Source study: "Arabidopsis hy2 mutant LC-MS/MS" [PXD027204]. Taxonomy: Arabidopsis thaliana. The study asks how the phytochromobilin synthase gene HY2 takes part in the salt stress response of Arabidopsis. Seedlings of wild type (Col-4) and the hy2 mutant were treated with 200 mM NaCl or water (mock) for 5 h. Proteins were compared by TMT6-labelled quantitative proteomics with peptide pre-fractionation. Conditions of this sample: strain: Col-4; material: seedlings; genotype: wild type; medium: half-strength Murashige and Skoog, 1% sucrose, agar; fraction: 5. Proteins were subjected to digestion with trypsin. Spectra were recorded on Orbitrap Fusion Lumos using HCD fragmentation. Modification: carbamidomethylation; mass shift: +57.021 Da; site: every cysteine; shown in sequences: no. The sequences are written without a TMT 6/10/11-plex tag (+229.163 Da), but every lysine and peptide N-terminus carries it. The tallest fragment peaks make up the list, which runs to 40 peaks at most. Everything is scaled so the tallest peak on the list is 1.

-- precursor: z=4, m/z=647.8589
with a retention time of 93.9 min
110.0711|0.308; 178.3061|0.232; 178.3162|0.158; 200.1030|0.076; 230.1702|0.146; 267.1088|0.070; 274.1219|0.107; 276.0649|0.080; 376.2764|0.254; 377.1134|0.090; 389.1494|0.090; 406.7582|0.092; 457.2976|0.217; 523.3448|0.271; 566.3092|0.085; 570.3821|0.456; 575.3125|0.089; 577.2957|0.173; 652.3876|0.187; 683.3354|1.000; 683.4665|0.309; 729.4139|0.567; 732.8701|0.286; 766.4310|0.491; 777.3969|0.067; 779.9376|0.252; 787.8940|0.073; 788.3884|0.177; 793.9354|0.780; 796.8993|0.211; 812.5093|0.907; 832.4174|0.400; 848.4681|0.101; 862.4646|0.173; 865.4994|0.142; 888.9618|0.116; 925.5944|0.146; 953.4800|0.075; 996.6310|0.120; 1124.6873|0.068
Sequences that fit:
  VQLLEIAQVPDEHVNEFK, carrying a sodium ion in place of a proton (+21.982 Da) at an undetermined site 90%
Identified fragments: y1+ = 376.28, y2+ = 523.34, y3+ = 652.39, y4+ = 766.43, y5+ = 865.50, y7++ = 566.31, y9++ = 683.34, y10++ = 732.87, y11++ = 796.90, y12++ = 832.42, y13++ = 888.96, y14++ = 953.48, b2+ = 457.30, b3+ = 570.38, b4+ = 683.47, b5+ = 812.51, b6+ = 925.59, b7+ = 996.63, b8+ = 1124.69, b13++ = 862.46, y5-NH3+ = 848.47, y11-H2O++ = 787.89, y11-NH3++ = 788.39, int. AQ = 200.10, int. EH = 267.11, Imm-H = 110.07, tag ion = 230.17